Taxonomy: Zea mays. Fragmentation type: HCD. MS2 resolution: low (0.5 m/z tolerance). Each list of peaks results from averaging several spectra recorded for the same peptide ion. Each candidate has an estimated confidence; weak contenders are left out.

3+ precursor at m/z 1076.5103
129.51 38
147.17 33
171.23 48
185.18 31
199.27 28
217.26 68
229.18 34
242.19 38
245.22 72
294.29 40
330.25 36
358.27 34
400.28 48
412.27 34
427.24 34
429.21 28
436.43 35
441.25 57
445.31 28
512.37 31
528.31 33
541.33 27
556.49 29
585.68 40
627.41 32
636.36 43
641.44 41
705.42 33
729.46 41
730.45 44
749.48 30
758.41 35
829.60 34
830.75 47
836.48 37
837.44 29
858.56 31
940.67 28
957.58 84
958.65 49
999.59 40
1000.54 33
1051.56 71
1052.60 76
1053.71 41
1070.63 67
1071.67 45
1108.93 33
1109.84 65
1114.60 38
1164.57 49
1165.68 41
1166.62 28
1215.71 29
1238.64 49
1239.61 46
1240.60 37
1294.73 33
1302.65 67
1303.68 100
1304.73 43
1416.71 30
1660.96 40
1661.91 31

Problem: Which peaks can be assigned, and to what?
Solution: b24-H2O^2 (1303.68), b9 (957.58), b10-H2O (1052.60), y10 (1302.65), y3 (441.25), b9 isotope (958.65), b2 (171.23), b10-H2O isotope (1053.71), b7 (729.46), y2 (294.29), y7 (999.59), y8 (1114.60), y6 (836.48), b4 (412.27), y1 (147.17), y5 (705.42), y9 (1215.71), b9-NH3 (940.67)

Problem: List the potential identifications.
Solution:
#1 VALQSDDVELVAVNDPFISTDYMTYM[Oxidation]FK 98%